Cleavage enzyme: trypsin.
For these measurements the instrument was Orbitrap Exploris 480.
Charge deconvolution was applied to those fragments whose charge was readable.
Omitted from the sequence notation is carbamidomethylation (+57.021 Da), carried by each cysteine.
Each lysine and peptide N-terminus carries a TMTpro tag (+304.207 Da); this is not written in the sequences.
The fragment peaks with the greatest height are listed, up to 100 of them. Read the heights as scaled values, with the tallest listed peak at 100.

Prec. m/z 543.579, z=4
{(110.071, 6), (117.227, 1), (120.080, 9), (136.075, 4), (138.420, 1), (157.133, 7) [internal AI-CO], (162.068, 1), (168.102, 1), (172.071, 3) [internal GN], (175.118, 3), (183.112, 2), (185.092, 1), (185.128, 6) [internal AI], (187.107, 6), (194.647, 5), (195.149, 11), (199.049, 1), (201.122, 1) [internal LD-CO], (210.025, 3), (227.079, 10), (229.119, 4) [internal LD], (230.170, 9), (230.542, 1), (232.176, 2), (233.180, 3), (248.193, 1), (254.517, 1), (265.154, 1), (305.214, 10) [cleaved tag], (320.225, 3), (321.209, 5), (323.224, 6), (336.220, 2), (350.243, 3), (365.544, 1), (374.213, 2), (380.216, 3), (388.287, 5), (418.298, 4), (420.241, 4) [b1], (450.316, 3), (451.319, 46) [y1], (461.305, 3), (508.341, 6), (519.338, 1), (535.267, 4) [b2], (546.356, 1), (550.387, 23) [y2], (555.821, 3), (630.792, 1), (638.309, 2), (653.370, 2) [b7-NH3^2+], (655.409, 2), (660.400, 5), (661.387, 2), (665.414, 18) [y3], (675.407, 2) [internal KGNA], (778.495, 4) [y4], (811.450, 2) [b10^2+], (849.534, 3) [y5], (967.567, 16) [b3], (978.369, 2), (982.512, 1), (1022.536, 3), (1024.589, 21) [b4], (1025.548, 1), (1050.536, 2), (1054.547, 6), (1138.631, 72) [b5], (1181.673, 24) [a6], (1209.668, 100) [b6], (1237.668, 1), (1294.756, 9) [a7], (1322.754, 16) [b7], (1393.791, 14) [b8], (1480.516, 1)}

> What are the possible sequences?
DDKGNAIALDVK
ID confidence: 99%

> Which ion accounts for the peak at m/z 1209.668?
The signal at m/z 1209.668 corresponds to b6, namely the first 6 residues (DDKGNA), charge 1+.